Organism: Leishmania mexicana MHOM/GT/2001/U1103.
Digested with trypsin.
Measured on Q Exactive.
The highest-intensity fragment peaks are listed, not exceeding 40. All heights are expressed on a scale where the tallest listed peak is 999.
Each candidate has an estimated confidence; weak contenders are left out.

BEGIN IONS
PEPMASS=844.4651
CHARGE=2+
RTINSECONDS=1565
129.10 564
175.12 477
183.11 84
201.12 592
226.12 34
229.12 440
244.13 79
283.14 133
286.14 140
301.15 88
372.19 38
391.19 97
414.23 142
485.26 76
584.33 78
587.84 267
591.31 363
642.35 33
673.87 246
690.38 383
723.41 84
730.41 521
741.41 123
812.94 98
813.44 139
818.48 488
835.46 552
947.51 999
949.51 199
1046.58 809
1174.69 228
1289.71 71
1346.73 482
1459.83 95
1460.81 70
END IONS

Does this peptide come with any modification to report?
The answer is no.

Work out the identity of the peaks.
175.12 [y_1 +R]; 391.19 [y_3 +SE]; 591.31 [y_5 +TV]; 690.38 [y_6 +V]; 818.48 [y_7 +K]; 947.51 [y_8 +E]; 1046.58 [y_9 +V]; 1174.69 [y_10 +K]; 587.84 [y_10²⁺]; 1289.71 [y_11 +D]; 1346.73 [y_12 +G]; 673.87 [y_12²⁺]; 1459.83 [y_13 +L]; 730.41 [y_13²⁺]; 229.12 [b_2 +EV]; 642.35 [b_6]; 741.41 [b_7 +V]; 723.41 [b_7-H2O]; 201.12 [a_2]; 835.46 [p-H2O²⁺]; 244.13 [internal DK]; 286.14 [internal LGD]; 301.15 [internal GDK]; 414.23 [internal LGDK]

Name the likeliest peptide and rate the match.
EVLGDKVEKVTVSER - high, 99%